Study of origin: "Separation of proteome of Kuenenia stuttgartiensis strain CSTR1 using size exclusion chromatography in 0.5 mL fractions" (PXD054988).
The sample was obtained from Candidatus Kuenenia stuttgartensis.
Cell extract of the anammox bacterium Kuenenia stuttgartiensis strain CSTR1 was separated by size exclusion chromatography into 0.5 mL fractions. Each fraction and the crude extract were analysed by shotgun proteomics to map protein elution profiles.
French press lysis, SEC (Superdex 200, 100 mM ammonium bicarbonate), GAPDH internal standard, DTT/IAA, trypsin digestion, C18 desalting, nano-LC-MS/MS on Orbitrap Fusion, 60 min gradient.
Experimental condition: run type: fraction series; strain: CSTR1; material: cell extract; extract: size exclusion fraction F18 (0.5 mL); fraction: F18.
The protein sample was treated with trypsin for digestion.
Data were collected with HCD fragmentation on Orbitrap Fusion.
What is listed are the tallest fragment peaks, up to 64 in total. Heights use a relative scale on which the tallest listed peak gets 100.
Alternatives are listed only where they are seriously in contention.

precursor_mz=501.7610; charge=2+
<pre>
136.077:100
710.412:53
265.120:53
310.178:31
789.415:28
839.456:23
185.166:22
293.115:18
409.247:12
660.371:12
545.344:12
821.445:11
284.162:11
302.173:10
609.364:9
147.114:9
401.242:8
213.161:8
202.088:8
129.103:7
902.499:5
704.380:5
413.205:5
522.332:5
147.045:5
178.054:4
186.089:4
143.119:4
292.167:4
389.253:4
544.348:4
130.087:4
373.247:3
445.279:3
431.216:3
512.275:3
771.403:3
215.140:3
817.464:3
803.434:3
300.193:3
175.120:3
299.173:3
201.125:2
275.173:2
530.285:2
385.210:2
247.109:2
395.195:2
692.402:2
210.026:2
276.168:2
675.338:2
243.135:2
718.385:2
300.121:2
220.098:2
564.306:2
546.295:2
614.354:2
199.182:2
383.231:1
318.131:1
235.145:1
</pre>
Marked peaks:
imm Y: 136.077
y6: 710.412
a2: 265.120
y2: 310.178
y7: 839.456
b2: 293.115
y3: 409.247
y7-H2O: 821.445
internal TSL-H2O: 284.162
internal TSL: 302.173
y5: 609.364
y1: 147.114
internal TSLV: 401.242
y1-H2O: 129.103
y4: 522.332
y2-H2O: 292.167
y1-NH3: 130.087
internal ETSL: 431.216
internal SLV: 300.193
internal SL: 201.125
y6-H2O: 692.402
b6-H2O: 675.338
internal ETS-H2O: 300.121
internal ETS: 318.131
Candidate peptides:
  YETSLVYK: 0.99
Formula: C47H71N9O15
Calculated mass: 1001.5070 Da
Mass error: +0.5 ppm
Explained intensity: 68%
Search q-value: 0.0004
Residues the ladder does not order: none
Probable second peptide in the scan: VLEDGVITR, charge 2, m/z 501.29; its peaks: y1 175.120, b2 213.161, y2 276.168, y3 389.253, y5 545.344, y6 660.371, y7 789.415, y8 902.499